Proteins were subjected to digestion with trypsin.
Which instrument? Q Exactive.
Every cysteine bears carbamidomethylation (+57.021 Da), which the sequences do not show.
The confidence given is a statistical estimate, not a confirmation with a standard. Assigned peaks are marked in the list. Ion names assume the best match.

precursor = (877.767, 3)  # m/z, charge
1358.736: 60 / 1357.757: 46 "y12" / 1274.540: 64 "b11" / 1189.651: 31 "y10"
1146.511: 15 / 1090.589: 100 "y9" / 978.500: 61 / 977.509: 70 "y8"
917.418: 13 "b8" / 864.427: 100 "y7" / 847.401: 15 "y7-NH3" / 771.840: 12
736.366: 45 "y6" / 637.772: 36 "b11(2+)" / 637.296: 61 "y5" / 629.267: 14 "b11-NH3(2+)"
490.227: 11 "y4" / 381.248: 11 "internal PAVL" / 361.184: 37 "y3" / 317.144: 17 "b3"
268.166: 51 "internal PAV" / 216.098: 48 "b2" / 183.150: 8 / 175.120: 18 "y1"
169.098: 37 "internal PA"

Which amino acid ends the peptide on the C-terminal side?
R, that is, arginine.

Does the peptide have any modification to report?
No, none to report.

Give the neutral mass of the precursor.
2630.279 Da, i.e. (m/z − 1.00728) × 3.

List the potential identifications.
#1 SQTFSTHQDNQPAVLIQVFEGER: 0.99

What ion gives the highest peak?
m/z 1090.589: y9, the last 9 residues (LIQVFEGER), charge 1+.